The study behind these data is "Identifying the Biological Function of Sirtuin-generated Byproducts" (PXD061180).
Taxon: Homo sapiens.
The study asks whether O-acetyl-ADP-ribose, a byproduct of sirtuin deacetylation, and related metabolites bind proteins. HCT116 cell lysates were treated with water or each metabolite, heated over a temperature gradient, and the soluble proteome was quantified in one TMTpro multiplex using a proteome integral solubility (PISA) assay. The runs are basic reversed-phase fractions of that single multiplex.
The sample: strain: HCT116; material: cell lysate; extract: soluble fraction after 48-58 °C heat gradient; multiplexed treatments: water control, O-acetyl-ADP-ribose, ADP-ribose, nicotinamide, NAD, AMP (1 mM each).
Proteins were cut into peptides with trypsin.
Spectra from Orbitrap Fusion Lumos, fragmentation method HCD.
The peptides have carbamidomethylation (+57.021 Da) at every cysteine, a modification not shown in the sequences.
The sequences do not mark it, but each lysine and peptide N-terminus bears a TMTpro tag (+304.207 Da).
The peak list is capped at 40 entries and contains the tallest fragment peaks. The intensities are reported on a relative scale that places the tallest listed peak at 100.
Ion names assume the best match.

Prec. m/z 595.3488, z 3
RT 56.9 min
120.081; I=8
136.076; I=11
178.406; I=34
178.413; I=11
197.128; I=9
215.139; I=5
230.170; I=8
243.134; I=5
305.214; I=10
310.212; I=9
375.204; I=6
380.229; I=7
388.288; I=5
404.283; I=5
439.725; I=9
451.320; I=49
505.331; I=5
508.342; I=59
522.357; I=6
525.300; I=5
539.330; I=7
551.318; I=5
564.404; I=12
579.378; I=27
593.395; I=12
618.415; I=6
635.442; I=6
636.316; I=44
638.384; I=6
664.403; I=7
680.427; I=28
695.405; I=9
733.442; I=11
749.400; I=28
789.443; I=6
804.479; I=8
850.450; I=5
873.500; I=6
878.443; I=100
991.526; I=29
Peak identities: 451.320 = y1 +K, 508.342 = y2 +G, 579.378 = y3 +A, 680.427 = y4 +T, 636.316 = b3 +DSE, 749.400 = b4 +I, 878.443 = b5 +E, 991.526 = b6 +L, 850.450 = a5, 197.128 = internal-LT-H2O, 215.139 = internal-LT, 243.134 = internal-EI, 305.214 = intact tag
Putative peptide: DSEIELLTAGK (prob. 0.99)
Monoisotopic mass: 1783.0224 Da
Precursor error: +1.2 ppm
Explained intensity: 64%
Precursor neutral mass: 1783.025 Da
Order taken from the database: D1-E3